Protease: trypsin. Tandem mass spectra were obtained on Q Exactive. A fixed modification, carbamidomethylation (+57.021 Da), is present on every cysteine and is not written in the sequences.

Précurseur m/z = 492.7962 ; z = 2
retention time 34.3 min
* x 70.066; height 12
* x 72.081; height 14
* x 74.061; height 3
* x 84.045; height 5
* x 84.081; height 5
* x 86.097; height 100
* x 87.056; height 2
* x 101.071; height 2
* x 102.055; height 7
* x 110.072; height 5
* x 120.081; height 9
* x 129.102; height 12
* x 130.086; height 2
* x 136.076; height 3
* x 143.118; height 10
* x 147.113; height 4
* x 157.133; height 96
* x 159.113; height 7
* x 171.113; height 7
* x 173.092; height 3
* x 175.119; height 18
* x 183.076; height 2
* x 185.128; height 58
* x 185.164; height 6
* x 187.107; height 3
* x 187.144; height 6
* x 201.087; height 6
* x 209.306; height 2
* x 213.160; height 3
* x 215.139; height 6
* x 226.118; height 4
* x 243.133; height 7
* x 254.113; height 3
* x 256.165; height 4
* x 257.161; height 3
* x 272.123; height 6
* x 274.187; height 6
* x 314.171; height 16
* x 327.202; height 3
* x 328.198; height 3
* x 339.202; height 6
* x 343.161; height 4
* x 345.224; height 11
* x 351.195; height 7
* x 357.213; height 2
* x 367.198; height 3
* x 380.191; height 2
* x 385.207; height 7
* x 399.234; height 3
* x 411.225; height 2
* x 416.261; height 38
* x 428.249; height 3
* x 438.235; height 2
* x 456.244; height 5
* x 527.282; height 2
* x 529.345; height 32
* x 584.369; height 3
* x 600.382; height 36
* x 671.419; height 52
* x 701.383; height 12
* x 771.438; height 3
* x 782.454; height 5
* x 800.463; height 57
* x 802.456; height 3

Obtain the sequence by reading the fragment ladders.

Precursor (2+) at m/z 492.7962: neutral mass 983.578 Da.

With water plus a proton (19.018) as the starting point, the y ladder from the C-terminus reads:
y1 175.119: +156.101 = R
y2 274.187: +99.068 = V
y3 345.224: +71.037 = A
y4 416.261: +71.037 = A
y5 529.345: +113.084 = L/I
y6 600.382: +71.037 = A
y7 671.419: +71.037 = A
y8 800.463: +129.044 = E
Gap from the last y ion to MH+: 184.12 = a gap (could be A + L/I, in either order)

Take a proton (1.007) as the start and read the b series from the N-terminus:
b2 185.128: +184.121 = a gap (could be A + L/I, in either order)
b3 314.171: +129.043 = E
b4 385.207: +71.036 = A
b5 456.244: +71.037 = A

Reading, N- to C-terminus: {184.121}EAALAAVR (unresolved stretches are given as masses). L is written for L/I.

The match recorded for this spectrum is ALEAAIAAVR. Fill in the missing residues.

The gap of 184.121 is AL, calculated 184.121.
Whole peptide: calculated 983.576 Da, measured 983.578.

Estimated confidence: confident, 99%
Peak labels: 72.08 V immonium; 84.05 E-H2O immonium; 86.10 L/I immonium; 102.06 E immonium; 143.12 int. AV-CO; 157.13 a_2; 171.11 int. AV; 173.09 int. EA-CO; 175.12 y_1; 183.08 int. EA-H2O; 185.13 b_2; 201.09 int. EA; 215.14 int. LE-CO; 243.13 int. LE; 254.11 int. EAA-H2O; 256.17 int. AAI; 257.16 y_2-NH3; 272.12 int. EAA; 274.19 y_2; 314.17 b_3; 327.20 int. AAIA; 328.20 y_3-NH3; 345.22 y_3; 357.21 a_4; 367.20 b_4-H2O; 385.21 b_4; 399.23 y_4-NH3; 416.26 y_4; 428.25 a_5; 438.24 b_5-H2O; 456.24 b_5; 529.35 y_5; 600.38 y_6; 671.42 y_7; 782.45 y_8-H2O; 800.46 y_8